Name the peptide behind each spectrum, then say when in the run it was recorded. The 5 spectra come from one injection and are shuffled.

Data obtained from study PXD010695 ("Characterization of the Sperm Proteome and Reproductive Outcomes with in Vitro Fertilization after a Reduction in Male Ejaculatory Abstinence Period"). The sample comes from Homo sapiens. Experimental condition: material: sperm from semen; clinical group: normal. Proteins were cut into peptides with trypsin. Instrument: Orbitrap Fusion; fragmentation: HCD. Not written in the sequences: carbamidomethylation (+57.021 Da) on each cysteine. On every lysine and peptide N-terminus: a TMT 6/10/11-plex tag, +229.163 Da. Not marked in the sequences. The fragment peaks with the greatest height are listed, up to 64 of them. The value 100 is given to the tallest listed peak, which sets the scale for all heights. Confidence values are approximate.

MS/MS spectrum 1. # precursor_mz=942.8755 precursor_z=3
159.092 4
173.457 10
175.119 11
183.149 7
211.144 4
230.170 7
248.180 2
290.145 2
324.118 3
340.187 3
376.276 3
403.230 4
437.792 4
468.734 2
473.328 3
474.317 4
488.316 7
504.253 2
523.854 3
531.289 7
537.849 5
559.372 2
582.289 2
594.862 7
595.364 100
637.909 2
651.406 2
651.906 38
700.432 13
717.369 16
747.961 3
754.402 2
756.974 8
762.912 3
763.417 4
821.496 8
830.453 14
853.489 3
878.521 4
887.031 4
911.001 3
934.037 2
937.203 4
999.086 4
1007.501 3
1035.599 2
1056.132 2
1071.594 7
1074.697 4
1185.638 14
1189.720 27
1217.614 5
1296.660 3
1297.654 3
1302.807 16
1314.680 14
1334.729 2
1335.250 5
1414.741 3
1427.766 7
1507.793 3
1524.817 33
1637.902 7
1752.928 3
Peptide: VKTSTVDLPIENQLLWQIDR
Assignment confidence: confident, 99%
Fragment annotation: 595.364: b7^2, 651.906: b8^2, 1524.817: y12, 1189.720: b7, 1302.807: b8, 717.369: y5, 1314.680: y10, 1185.638: y9, 830.453: y6, 700.432: b9^2, 175.119: y1, 756.974: b10^2, 821.496: b11^2, 183.149: LP-CO internal, 488.316: b5^2, 230.170: intact tag, 1427.766: y11, 1071.594: y8, 531.289: y4, 1637.902: y13, 537.849: b6^2, 878.521: b12^2, 211.144: LP internal, 763.417: y12^2 iso1, 937.203: parent-NH3^3, 999.086: b14^2, 159.092: immonium W, 1074.697: b6, 403.230: y3, 437.792: b4^2, 762.912: y12^2, 1507.793: y12-NH3, 340.187: PIE internal, 1752.928: y14, 1297.654: y10-NH3, 1296.660: y10-H2O, 754.402: y12-NH3^2, 934.037: b13-NH3^2, 290.145: y2, 582.289: PIENQ internal
Retention time: 33.0 min

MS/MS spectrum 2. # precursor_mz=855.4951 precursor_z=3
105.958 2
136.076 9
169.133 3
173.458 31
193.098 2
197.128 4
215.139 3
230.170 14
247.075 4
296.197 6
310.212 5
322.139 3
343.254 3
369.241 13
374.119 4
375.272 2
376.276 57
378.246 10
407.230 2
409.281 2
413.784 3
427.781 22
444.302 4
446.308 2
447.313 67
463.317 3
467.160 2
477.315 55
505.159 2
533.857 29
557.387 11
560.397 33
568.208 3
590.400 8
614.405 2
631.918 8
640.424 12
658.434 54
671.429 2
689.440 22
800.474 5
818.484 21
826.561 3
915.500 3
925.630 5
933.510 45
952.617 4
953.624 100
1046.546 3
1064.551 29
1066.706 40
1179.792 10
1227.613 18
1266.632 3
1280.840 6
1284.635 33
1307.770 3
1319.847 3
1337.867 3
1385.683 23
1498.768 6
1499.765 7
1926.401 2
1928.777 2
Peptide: ITLTPVVILTGYMDEELAK
Assignment confidence: confident, 99%
Fragment annotation: 953.624: b7, 447.313: y2, 376.276: y1, 658.434: b4, 933.510: y6, 1066.706: b8, 1284.635: y9, 560.397: y3, 1064.551: y7, 1385.683: y10, 689.440: y4, 818.484: y5, 1227.613: y8, 230.170: intact tag, 640.424: b4-H2O, 557.387: b3, 1179.792: b9, 136.076: immonium Y, 1499.765: y11 iso1, 1280.840: b10, 1498.768: y11, 296.197: PVV internal, 800.474: y5-H2O, 925.630: a7, 374.119: DEE internal, 197.128: PV internal, 444.302: b2, 247.075: MD internal, 322.139: TGY internal, 169.133: PV-CO internal, 915.500: y6-H2O, 1266.632: y9-H2O, 343.254: b1, 1046.546: y7-H2O, 1337.867: b11, 215.139: TL internal, 1319.847: b11-H2O, 505.159: MDEE internal, 671.429: y4-H2O, 409.281: PVVI internal, 467.160: GYMD internal
Retention time: 38.7 min

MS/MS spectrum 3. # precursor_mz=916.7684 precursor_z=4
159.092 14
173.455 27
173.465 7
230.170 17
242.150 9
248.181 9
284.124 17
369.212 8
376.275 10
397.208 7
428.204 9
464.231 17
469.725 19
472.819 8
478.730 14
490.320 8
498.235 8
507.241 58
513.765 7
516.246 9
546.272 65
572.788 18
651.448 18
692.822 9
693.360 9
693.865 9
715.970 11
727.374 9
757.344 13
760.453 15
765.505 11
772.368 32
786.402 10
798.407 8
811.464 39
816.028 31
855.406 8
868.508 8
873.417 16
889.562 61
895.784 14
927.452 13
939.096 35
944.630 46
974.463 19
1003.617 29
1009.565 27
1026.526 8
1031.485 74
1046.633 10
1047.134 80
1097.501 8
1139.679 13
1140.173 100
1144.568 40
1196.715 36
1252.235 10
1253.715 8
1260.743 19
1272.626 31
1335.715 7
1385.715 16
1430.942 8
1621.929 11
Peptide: GGSDPETTGIQIWSEVFTVEKPGGKK
Assignment confidence: confident, 99%
Fragment annotation: 1140.173: y14^2, 1047.134: y13^2, 1031.485: b9, 546.272: b4, 889.562: y10^2, 944.630: y5, 1144.568: b10, 1196.715: y15^2, 939.096: y11^2, 772.368: b6, 816.028: y9^2, 1272.626: b11, 1003.617: y12^2, 1260.743: y16^2, 974.463: b8, 651.448: y6^2, 230.170: intact tag, 873.417: b7, 1385.715: b12, 760.453: y14^3, 159.092: immonium W, 765.505: y8^2, 715.970: y7^2, 1252.235: y16-NH3^2, 376.275: y1, 516.246: IWSE internal, 242.150: IQ internal, 472.819: y5^2, 855.406: b7-H2O, 1430.942: y7
Retention time: 33.4 min

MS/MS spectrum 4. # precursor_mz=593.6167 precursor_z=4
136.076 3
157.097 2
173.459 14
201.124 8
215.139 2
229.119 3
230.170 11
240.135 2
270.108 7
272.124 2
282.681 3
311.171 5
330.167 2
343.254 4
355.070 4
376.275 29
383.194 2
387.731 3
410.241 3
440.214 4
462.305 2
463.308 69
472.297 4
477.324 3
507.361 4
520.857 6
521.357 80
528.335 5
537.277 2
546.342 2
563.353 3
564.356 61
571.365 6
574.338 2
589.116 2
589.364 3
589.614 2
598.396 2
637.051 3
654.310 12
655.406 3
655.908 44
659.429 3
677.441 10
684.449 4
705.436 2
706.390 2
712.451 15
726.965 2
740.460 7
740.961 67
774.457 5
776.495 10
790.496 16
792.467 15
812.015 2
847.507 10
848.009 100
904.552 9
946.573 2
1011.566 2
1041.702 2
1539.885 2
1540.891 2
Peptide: IEVIKPGDLGVDLTSK
Assignment confidence: confident, 99%
Fragment annotation: 848.009: b12^2, 521.357: b5^2, 463.308: y2, 740.961: b10^2, 564.356: y3, 655.908: b8^2, 376.275: y1, 790.496: b11^2, 712.451: b9^2, 792.467: y5, 230.170: intact tag, 677.441: y4, 904.552: b13^2, 201.124: EV-CO internal, 270.108: PGD internal, 571.365: b3, 774.457: y5-H2O, 472.297: b2, 343.254: b1, 440.214: PGDLG internal, 684.449: b4, 387.731: y5-H2O^2, 229.119: EV internal, 589.364: parent-NH3^4, 659.429: y4-H2O, 282.681: y3^2, 215.139: LT internal, 1041.702: b5, 330.167: DLT internal, 589.614: parent-NH3^4 iso1, 157.097: GV internal, 272.124: GVD internal, 546.342: y3-H2O, 598.396: b7^2, 589.116: parent-H2O^4, 383.194: PGDL internal
Retention time: 30.2 min

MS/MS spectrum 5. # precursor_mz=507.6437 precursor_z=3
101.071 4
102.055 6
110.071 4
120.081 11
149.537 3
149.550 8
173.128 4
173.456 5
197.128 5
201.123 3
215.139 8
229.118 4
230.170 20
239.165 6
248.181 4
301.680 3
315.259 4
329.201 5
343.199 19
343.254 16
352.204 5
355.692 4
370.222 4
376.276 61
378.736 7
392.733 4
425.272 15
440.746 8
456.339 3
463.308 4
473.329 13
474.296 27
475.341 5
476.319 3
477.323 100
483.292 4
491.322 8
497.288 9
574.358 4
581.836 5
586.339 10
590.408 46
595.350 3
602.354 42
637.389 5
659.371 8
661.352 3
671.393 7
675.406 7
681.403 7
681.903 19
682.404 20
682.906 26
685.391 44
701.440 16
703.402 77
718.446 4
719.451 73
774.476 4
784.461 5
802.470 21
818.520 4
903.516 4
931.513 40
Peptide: IMQTVEITK
Assignment confidence: confident, 99%
Fragment annotation: 477.323: y2, 703.402: b4, 719.451: y4, 376.276: y1, 590.408: y3, 685.391: b4-H2O, 602.354: b3, 931.513: b6, 474.296: b2, 802.470: b5, 230.170: intact tag, 701.440: y4-H2O, 343.254: b1, 215.139: IT internal, 675.406: a4, 239.165: y2^2, 102.055: immonium E, 197.128: IT-H2O internal, 784.461: b5-H2O, 173.128: TV-CO internal, 315.259: a1, 229.118: VE internal, 774.476: a5, 818.520: y5, 101.071: immonium Q, 574.358: a3, 903.516: a6, 201.123: TV internal
Retention time: 25.9 min